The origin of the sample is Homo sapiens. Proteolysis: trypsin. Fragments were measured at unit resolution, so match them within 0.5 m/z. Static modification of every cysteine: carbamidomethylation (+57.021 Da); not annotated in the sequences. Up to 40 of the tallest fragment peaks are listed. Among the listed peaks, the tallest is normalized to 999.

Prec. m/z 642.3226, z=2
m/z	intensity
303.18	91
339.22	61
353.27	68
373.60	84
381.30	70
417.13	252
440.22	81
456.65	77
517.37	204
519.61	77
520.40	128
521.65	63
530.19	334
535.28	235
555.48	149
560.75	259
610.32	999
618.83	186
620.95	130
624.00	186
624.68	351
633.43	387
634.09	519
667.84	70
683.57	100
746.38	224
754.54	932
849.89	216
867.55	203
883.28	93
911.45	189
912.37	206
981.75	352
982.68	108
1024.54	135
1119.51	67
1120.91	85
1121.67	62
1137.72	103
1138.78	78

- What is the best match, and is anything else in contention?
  {"[Acetyl]-MENLSM[Oxidation]FLIK": "85%", "something else": "15%"}

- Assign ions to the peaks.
  303.18 -> b2, 417.13 -> b3, 520.40 -> y4, 530.19 -> b4, 633.43 -> prec-H2O++, 746.38 -> b6-H2O, 754.54 -> y6, 867.55 -> y7, 911.45 -> b7, 981.75 -> y8, 982.68 -> y8 isotope, 1024.54 -> b8, 1119.51 -> b9-H2O, 1137.72 -> b9, 1138.78 -> b9 isotope

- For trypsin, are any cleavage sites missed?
  No site was missed.

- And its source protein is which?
  Protein TANC2 (TANC2, Q9HCD6), residues 745 to 754.